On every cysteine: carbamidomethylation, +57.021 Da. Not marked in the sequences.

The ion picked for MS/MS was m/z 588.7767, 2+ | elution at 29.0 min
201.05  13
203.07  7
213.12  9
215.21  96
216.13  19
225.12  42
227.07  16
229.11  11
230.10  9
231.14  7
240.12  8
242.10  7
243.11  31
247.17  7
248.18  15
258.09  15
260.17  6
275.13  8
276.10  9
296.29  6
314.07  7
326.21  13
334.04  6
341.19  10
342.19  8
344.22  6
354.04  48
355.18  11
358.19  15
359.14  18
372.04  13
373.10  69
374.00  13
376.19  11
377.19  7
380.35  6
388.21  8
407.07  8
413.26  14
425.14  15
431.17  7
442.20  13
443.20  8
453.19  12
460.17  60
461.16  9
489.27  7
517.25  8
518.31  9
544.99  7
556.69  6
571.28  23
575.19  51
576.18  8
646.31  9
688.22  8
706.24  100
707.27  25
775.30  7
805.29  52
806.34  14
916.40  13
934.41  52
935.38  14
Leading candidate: ELEVMDSPEK (confidence 0.99)
Elemental formula: C49H81N11O20S | Calculated mass: 1175.5380 Da | Error: +0.7 ppm | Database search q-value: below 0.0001 | Protein: Probable xanthine dehydrogenase subunit D (pucD, O32144) | Residues: 122-131 | Organism: Bacillus subtilis
Fragment assignments: 276.10 (y2); 373.10 (y3); 460.17 (y4); 575.19 (y5); 706.24 (y6); 805.29 (y7); 934.41 (y8); 243.11 (b2); 372.04 (b3); 258.09 (y2-H2O); 442.20 (y4-H2O); 688.22 (y6-H2O); 225.12 (b2-H2O); 453.19 (b4-H2O); 215.21 (a2); 344.22 (a3); 354.04 (b3-H2O or y6^2+); 374.00 (y3 iso1); 461.16 (y4 iso1); 576.18 (y5 iso1); 707.27 (y6 iso1); 806.34 (y7 iso1); 935.38 (y8 iso1)

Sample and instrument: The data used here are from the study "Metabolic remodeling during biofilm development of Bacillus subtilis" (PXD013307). Origin (species): Bacillus subtilis subsp. subtilis NCIB 3610 = ATCC 6051 = DSM 10. Recorded for this sample: strain: NCIB 3610; material: pellicle biofilm cells; time: 28 h. Digestion enzyme: trypsin. The data were collected using HCD fragmentation. Fragment masses are of low resolution, good to about 0.5 m/z.